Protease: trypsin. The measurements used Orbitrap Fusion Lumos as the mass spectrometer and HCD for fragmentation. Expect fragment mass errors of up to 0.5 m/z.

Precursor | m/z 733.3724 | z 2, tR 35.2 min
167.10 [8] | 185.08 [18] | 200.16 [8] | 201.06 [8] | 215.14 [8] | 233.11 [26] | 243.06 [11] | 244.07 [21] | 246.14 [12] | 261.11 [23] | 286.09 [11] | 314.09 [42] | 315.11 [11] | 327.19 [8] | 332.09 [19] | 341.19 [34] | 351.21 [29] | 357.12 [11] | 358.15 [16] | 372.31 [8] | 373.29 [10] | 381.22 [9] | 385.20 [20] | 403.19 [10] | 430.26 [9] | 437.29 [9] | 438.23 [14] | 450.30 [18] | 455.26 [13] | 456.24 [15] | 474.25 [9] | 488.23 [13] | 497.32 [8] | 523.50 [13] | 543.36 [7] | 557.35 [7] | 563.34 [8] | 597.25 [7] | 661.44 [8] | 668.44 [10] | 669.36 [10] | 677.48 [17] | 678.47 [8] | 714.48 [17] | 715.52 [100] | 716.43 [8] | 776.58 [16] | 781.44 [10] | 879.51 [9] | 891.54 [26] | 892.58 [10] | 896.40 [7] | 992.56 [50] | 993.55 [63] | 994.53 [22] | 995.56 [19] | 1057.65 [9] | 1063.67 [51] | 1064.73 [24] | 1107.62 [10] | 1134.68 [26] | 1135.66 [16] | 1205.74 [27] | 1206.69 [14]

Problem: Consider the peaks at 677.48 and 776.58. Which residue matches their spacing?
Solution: A residue mass of 99.07, that of valine (V), matches the observed gap of 99.10.

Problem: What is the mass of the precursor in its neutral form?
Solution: 1464.730 Da, i.e. (m/z − 1.00728) × 2.

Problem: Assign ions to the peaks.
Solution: 351.21 y3 +GFK | 450.30 y4 +V | 563.34 y5 +L | 677.48 y6 +N | 776.58 y7 +V | 891.54 y8 +D | 992.56 y9 +T | 1063.67 y10 +A | 1134.68 y11 +A | 1205.74 y12 +A | 261.11 b2 +EM | 332.09 b3 +A | 403.19 b4 +A | 474.25 b5 +A | 243.06 b2-H2O | 314.09 b3-H2O | 385.20 b4-H2O | 456.24 b5-H2O | 557.35 b6-H2O | 233.11 a2 | 678.47 y6 M+1 | 892.58 y8 M+1 | 1064.73 y10 M+1 | 1135.66 y11 M+1 | 1206.69 y12 M+1

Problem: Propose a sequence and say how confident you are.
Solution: EMAAATDVNLVGFK 0.99

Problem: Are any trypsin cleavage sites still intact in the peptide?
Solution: Zero missed sites.

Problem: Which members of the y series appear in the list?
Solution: y3, y4, y5, y6, y7, y8, y9, y10, y11 and y12.

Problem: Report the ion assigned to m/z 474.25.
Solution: m/z 474.25, ion b5, the first 5 residues (EMAAA), charge 1+.